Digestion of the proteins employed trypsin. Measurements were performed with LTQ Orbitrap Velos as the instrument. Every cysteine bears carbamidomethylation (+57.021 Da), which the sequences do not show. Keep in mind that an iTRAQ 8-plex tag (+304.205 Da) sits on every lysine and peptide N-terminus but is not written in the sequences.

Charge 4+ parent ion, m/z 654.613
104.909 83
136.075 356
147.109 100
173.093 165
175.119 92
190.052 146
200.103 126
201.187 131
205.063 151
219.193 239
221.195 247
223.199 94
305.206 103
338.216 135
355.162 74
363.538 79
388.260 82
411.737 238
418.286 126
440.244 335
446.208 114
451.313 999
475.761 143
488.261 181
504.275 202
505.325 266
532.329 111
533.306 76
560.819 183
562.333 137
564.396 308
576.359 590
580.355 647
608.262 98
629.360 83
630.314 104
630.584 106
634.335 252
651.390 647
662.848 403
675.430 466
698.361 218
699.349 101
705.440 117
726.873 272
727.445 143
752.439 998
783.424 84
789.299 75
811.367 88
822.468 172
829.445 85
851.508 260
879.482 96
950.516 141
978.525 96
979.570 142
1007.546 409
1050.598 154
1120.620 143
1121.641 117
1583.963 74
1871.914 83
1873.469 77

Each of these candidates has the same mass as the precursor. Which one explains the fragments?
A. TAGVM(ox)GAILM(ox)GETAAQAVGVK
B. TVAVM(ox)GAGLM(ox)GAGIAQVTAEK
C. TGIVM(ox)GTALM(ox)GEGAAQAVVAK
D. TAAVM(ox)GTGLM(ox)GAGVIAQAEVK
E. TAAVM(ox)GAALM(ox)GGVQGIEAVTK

B, which is TVAVM(ox)GAGLM(ox)GAGIAQVTAEK. In terms of matched b and y ions, the counts are 1 for A, 15 for B, 5 for C, 1 for D and 2 for E.

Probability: 99%
Assignments: 200.103 internal-AQ; 205.063 internal-M(ox)G; 451.313 y(1); 505.325 b(2); 576.359 b(3); 580.355 y(2); 651.390 y(3); 675.430 b(4); 752.439 y(4); 822.468 b(5); 851.508 y(5); 879.482 b(6); 950.516 b(7); 979.570 y(6); 1007.546 b(8); 1050.598 y(7); 1120.620 b(9)